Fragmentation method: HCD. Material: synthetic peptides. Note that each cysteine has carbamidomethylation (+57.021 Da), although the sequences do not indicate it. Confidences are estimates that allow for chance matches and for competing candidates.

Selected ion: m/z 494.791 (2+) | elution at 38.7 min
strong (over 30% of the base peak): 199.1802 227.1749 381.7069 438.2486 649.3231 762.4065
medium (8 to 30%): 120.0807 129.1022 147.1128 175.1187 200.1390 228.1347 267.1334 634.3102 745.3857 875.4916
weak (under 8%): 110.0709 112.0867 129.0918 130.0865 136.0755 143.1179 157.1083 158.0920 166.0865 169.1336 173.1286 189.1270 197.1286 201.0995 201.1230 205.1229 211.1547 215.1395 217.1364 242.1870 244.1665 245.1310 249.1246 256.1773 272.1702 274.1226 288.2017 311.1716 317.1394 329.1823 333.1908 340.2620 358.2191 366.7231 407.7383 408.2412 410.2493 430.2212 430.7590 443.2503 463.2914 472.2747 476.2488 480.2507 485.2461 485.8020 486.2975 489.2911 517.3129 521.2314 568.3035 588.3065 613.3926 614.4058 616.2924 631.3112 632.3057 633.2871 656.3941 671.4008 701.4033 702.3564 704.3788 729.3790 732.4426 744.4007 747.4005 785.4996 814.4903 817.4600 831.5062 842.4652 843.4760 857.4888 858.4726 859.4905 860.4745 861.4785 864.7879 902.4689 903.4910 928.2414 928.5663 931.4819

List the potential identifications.
LLLCRWK (99%)

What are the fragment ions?
762.4065 (y5), 199.1802 (a2), 649.3231 (y4), 381.7069 (y5++), 227.1749 (b2), 438.2486 (y6++), 875.4916 (y6), 129.1022 (y1-H2O), 147.1128 (y1), 745.3857 (y5-NH3), 130.0865 (y1-NH3), 430.2212 (int(LCR)), 489.2911 (y3), 656.3941 (b5), 112.0867 (immonium R-NH3), 858.4726 (y6-NH3), 333.1908 (y2), 631.3112 (y4-H2O), 274.1226 (int(LC)), 843.4760 (b6 iso1), 842.4652 (b6), 317.1394 (int(CR)), 340.2620 (b3)

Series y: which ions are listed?
y1, y2, y3, y4, y5 and y6.

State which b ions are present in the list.
b2, b3, b5 and b6.